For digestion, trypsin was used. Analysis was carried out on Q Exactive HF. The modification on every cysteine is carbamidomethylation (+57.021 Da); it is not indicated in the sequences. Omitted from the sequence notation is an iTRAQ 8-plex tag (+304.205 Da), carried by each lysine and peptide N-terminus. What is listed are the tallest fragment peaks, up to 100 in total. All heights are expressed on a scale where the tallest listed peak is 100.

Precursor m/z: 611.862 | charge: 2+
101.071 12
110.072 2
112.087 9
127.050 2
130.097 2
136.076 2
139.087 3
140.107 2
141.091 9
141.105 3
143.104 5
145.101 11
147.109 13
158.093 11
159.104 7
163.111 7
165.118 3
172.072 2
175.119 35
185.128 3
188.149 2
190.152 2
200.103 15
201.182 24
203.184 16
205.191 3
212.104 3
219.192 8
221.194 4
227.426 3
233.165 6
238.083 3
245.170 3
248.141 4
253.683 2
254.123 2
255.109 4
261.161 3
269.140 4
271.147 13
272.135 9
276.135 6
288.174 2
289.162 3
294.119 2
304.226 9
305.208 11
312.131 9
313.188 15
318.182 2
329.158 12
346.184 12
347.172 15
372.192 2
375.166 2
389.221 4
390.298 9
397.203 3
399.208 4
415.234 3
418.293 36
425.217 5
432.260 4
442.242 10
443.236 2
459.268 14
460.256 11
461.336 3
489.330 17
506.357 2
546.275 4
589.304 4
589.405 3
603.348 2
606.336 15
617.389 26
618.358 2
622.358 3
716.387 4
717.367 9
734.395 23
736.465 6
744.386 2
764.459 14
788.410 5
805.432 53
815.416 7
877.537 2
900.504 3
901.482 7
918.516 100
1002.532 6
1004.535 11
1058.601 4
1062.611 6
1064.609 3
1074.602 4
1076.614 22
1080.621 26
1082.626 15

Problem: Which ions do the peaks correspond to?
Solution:
| m/z | ion |
|---|---|
| 175.119 | y1+ |
| 289.162 | y2+ |
| 346.184 | y3+ |
| 459.268 | y4+ |
| 606.336 | y5+ |
| 734.395 | y6+ |
| 805.432 | y7+ |
| 418.293 | b1+ |
| 489.330 | b2+ |
| 617.389 | b3+ |
| 764.459 | b4+ |
| 158.093 | y1-NH3+ |
| 272.135 | y2-NH3+ |
| 329.158 | y3-NH3+ |
| 442.242 | y4-NH3+ |
| 589.304 | y5-NH3+ |
| 717.367 | y6-NH3+ |
| 788.410 | y7-NH3+ |
| 390.298 | a1+ |
| 461.336 | a2+ |
| 736.465 | a4+ |
| 603.348 | precursor-NH3++ |
| 318.182 | int(FIG) |
| 347.172 | int(AQF) |
| 389.221 | int(QFI) |
| 460.256 | int(AQFI) |
| 101.071 | imm(Q) |
| 112.087 | imm(R-NH3) |

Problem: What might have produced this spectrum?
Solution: LAQFIGNR [almost certain, 99%]

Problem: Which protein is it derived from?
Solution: Nucleolar protein 56 (NOP56, A0A452FTT6), residues 213 to 220 (other genes whose proteins hold it: 1).

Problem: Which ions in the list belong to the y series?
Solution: y1, y2, y3, y4, y5, y6 and y7.

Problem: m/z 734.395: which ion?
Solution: Peak m/z 734.395 -> y6+: the last 6 residues (QFIGNR), charge 1+.